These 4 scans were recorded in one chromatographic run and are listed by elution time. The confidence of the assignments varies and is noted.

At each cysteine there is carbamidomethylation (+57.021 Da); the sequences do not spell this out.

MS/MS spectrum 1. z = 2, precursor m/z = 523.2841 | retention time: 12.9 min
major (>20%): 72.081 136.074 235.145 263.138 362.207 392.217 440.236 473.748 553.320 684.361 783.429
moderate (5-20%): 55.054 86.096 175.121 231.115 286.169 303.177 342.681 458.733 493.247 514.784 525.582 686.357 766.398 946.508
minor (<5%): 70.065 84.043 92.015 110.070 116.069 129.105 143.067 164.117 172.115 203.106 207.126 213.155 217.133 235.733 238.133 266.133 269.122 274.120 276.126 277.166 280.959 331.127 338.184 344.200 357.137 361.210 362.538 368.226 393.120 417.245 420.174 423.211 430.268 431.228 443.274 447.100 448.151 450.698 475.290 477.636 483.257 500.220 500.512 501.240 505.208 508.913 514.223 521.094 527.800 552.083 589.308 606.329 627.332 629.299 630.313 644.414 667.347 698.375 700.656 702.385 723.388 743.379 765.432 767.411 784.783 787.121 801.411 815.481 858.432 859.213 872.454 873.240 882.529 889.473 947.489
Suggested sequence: VYVMLHQR (99%)
Assigned peaks:
imm. V: 72.081
imm. Q-NH3: 84.043
imm. L/I: 86.096
imm. H: 110.070
imm. Y: 136.074
y1: 175.121
internal VM: 231.115
a2: 235.145
b2: 263.138
y4^2: 277.166
y2: 303.177
y5^2: 342.681
b3-H2O: 344.200
b3: 362.207
y6^2: 392.217
y3-NH3: 423.211
y3: 440.236
y7^2: 473.748
b4: 493.247
y4: 553.320
b5: 606.329
y5: 684.361
b6: 743.379
y6-NH3: 766.398
y6: 783.429

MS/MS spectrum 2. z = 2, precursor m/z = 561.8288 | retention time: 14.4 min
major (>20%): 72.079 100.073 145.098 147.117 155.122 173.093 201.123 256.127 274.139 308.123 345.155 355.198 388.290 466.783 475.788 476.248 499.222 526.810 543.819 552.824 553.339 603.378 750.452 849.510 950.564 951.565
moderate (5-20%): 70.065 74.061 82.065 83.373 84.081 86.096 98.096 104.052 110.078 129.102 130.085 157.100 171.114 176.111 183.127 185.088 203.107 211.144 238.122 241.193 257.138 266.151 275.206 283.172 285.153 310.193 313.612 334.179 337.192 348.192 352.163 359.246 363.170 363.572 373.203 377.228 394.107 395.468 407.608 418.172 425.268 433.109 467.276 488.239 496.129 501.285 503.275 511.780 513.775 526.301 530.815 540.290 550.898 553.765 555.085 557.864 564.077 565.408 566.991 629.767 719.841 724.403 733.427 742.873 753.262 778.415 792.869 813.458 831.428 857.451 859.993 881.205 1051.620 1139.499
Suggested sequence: ATTVFNTLKK (99%)
Assigned peaks:
imm. V: 72.079
imm. T: 74.061
imm. K-NH3: 84.081
imm. L/I: 86.096
y1-H2O: 129.102
y1-NH3: 130.085
a2: 145.098
b2: 173.093
internal TV: 201.123
b3-H2O: 256.127
b3: 274.139
y2: 275.206
internal TVF: 348.192
b4-H2O: 355.198
b4: 373.203
y3: 388.290
y7^2: 425.268
y8-H2O^2: 466.783
y8-NH3^2: 467.276
y8^2: 475.788
internal FNTL: 476.248
y9^2: 526.301
prec-H2O^2: 552.824
y5: 603.378
y6-NH3: 733.427
y6: 750.452
b8-NH3: 831.428
y7: 849.510
y8: 950.564
y8+i: 951.565
y9: 1051.620

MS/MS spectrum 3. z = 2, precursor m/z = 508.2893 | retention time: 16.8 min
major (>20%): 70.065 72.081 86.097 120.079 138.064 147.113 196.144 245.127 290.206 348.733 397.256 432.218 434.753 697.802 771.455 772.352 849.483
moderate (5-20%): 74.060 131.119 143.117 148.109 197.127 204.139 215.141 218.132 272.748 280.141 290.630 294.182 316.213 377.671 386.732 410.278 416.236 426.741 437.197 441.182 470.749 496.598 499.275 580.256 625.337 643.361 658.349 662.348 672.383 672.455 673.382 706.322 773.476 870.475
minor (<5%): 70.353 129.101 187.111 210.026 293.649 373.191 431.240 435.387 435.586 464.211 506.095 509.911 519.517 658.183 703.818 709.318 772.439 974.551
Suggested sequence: FPVIQHFK (80%)
Assigned peaks:
imm. P: 70.065
imm. V: 72.081
imm. L/I: 86.097
imm. F: 120.079
y1-H2O: 129.101
y1: 147.113
b2: 245.127
y2: 294.182
y3: 431.240
y7^2: 434.753
prec-H2O^2: 499.275
y5: 672.383
y6: 771.455

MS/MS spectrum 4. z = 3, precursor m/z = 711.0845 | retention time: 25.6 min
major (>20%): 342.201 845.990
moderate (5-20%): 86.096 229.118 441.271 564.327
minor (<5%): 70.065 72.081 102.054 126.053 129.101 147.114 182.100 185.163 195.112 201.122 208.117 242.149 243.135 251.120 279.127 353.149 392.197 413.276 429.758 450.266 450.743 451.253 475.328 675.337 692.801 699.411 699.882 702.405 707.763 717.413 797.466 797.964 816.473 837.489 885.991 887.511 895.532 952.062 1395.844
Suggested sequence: VELVPPTPAEIPTAIQSLKK (90%)
Assigned peaks:
imm. P: 70.065
imm. V: 72.081
imm. L/I: 86.096
imm. E: 102.054
y1-H2O: 129.101
y1: 147.114
internal PP: 195.112
a2: 201.122
b2: 229.118
internal IQ: 242.149
internal EL: 243.135
b3: 342.201
a4: 413.276
b4: 441.271
y4: 475.328
y15^2: 797.466
y15^2+i: 797.964
y16-NH3^2: 837.489
y16^2: 845.990
y17^2: 895.532
y18^2: 952.062
y13: 1395.844

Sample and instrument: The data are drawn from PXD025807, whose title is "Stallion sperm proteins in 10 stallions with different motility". The sample was prepared from Equus caballus. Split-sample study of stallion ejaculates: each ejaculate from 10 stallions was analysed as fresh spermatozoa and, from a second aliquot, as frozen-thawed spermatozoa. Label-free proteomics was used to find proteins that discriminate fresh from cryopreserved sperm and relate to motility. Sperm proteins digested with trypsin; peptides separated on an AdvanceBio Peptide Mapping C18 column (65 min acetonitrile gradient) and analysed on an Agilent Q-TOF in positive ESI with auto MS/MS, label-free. Sample details: material: spermatozoa; method: reversed-phase UHPLC, positive ESI, Q-TOF, auto MS/MS, label-free. Proteolysis was carried out with trypsin. Peptides were fragmented with CID.